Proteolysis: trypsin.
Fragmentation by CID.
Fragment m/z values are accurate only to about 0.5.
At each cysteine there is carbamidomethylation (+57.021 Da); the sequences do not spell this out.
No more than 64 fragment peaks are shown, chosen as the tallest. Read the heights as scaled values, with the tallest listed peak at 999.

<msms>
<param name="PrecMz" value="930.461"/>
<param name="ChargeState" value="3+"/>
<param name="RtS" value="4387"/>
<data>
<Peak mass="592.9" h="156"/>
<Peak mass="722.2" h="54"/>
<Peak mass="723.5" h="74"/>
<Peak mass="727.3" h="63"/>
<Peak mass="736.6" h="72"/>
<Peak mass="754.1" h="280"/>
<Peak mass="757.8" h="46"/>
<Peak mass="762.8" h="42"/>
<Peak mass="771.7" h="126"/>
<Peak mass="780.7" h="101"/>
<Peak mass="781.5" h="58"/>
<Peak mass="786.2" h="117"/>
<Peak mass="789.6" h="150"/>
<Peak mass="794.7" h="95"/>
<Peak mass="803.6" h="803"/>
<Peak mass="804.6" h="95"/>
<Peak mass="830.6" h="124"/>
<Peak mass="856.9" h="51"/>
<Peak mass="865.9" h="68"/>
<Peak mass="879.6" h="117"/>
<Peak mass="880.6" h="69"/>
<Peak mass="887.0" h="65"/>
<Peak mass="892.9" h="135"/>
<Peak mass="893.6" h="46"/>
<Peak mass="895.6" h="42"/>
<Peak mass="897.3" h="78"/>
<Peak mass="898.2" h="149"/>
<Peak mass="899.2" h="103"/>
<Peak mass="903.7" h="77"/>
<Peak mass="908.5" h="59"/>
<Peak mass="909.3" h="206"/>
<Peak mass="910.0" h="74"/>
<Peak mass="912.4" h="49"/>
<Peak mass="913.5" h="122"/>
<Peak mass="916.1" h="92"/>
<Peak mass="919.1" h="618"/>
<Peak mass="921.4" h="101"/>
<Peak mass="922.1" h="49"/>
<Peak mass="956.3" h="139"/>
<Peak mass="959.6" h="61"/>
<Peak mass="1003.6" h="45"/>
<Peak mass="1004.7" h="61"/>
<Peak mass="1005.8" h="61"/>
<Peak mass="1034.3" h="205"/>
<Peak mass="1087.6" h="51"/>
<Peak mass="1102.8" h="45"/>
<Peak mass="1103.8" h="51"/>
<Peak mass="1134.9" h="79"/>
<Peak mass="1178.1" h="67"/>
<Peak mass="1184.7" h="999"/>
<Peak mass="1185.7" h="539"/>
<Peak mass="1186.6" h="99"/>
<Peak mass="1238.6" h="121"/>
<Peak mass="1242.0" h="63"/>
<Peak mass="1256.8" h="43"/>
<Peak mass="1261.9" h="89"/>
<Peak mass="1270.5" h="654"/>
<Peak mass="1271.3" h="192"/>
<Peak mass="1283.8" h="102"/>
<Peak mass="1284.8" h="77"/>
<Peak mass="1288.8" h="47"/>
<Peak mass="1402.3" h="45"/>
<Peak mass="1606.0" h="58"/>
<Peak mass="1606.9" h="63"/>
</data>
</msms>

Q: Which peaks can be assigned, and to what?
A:
830.6	y7
959.6	y8
1087.6	y10
1184.7	y11
592.9	y11²⁺
1283.8	y12
956.3	y18²⁺
1034.3	y20²⁺
1270.5	y25²⁺
892.9	y26³⁺
723.5	b7
879.6	b9
754.1	b15²⁺
1606.0	b16
803.6	b16²⁺
916.1	b19²⁺
794.7	b16-H2O²⁺
908.5	a10
1185.7	y11 isotope
1284.8	y12 isotope
1606.9	b16 isotope

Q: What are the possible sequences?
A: LHGQSSIGVGGHM(ox)NDVPGAESINEVLR - high, 99%

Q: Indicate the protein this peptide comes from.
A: MutT/nudix family protein (NWMN_1571, A0A0H3KGZ4), residues 89 to 115.

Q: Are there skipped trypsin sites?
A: It has none.

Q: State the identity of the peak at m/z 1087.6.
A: m/z 1087.6 corresponds to y10, i.e. the last 10 residues (GAESINEVLR), charge 1+.

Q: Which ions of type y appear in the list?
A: y7, y8, y10, y11, y12, y18, y20, y25 and y26.